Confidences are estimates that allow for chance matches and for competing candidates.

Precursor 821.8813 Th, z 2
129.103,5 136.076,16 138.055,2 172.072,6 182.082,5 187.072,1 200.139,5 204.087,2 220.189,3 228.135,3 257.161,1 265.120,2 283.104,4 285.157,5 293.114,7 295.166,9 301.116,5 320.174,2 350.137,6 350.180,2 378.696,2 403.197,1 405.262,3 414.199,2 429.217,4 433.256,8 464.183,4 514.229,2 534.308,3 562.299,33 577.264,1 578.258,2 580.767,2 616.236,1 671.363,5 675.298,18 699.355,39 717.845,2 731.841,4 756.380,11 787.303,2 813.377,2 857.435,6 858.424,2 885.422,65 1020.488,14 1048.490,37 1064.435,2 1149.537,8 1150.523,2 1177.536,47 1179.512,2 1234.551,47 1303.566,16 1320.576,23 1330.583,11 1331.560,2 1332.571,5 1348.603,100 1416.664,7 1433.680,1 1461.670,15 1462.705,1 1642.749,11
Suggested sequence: RYLEHGEYEGNLY 99%
Mods: none
Error: +3.5 ppm
Share of listed intensity explained: 82%
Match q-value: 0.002
Protein match: MAGUK p55 subfamily member 2 (MPP2, Q14168)
Organism: Homo sapiens
Neutral mass: 1641.748 Da
Residues whose order the peaks leave open: R1-Y2
Peak labels:
129.103,5 [?] 136.076,16 [imm. Y] 138.055,2 [?] 172.072,6 [int GN] 182.082,5 [y1] 187.072,1 [int GE] 200.139,5 [int NL-CO] 204.087,2 [?] 220.189,3 [?] 228.135,3 [int NL] 257.161,1 [?] 265.120,2 [int EY-CO] 283.104,4 [int EGN-H2O] 285.157,5 [int GNL] 293.114,7 [int EY] 295.166,9 [y2] 301.116,5 [int EGN] 320.174,2 [b2] 350.137,6 [int GEY] 350.180,2 [?] 378.696,2 [b6²⁺] 403.197,1 [?] 405.262,3 [a3] 414.199,2 [int EGNL] 429.217,4 [?] 433.256,8 [b3] 464.183,4 [?] 514.229,2 [?] 534.308,3 [a4] 562.299,33 [b4] 577.264,1 [y5-H2O] 578.258,2 [?] 580.767,2 [?] 616.236,1 [?] 671.363,5 [a5] 675.298,18 [?] 699.355,39 [b5] 717.845,2 [?] 731.841,4 [?] 756.380,11 [b6] 787.303,2 [?] 813.377,2 [precursor-NH3²⁺] 857.435,6 [?] 858.424,2 [?] 885.422,65 [b7] 1020.488,14 [a8] 1048.490,37 [b8] 1064.435,2 [y9-NH3] 1149.537,8 [a9] 1150.523,2 [?] 1177.536,47 [b9] 1179.512,2 [?] 1234.551,47 [b10] 1303.566,16 [?] 1320.576,23 [?] 1330.583,11 [b11-H2O] 1331.560,2 [b11-NH3] 1332.571,5 [?] 1348.603,100 [b11] 1416.664,7 [?] 1433.680,1 [a12] 1461.670,15 [b12] 1462.705,1 [?] 1642.749,11 [precursor]

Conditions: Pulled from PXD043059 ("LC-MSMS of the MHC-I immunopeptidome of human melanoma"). The sample under study is from Homo sapiens. Experimental condition: extract: MHC class I immunoprecipitated peptides. No protease digestion was performed before the peptides were measured. The mass spectrometer was orbitrap.